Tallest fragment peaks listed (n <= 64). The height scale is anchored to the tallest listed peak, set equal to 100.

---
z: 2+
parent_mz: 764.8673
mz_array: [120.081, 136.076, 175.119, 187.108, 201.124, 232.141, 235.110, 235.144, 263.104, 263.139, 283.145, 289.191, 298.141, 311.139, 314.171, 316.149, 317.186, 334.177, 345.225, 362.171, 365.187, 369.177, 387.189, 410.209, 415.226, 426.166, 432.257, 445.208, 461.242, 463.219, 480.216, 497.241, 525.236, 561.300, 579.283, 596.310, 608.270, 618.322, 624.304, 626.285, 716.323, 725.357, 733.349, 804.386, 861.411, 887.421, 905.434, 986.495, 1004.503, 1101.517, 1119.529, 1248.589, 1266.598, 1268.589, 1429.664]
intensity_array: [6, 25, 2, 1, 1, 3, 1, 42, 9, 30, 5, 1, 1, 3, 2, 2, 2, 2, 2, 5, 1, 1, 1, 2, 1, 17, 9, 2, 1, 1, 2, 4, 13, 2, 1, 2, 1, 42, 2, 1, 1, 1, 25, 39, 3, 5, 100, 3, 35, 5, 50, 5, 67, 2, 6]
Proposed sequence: VYFDVTADGESLGR
Conf.: 99%
Next best: none found
PTMs: none; Molecular formula: C67H101N17O24; Precursor error: -0.3 ppm; Backbone bonds with an ion: 13 of 13; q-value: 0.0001; From protein: Peptidyl-prolyl cis-trans isomerase (LOC113501931, A0A7E5WEB6); Location: 44-57; Species: Trichoplusia ni; Residues the ladder does not order: none
Labelled peaks: 175.119 y1 | 232.141 y2 | 345.225 y3 | 432.257 y4 | 561.300 y5 | 618.322 y6 | 733.349 y7 | 804.386 y8 | 905.434 y9 | 1004.503 y10 | 1119.529 y11 | 1266.598 y12 | 1429.664 y13 | 263.139 b2 | 410.209 b3 | 525.236 b4 | 624.304 b5 | 725.357 b6 | 415.226 y4-17 | 716.323 y7-17 | 887.421 y9-18 | 986.495 y10-18 | 1101.517 y11-18 | 1248.589 y12-18 | 235.144 a2 | 497.241 a4 | 596.310 a5 | 201.124 int VT | 235.110 int FD-28 | 263.104 int FD | 283.145 int YF-28 | 298.141 int DVT-18 | 311.139 int YF | 316.149 int DVT | 362.171 int FDV | 387.189 int DVTA | 426.166 int YFD | 463.219 int FDVT | 120.081 immonium F | 136.076 immonium Y

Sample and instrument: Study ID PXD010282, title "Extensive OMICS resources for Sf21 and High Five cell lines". The study's record names Spodoptera frugiperda and Trichoplusia ni. The peptides result from digestion with trypsin. Peaks come from MaxQuant's processed lists, in which most multiply charged fragments are given as 1+.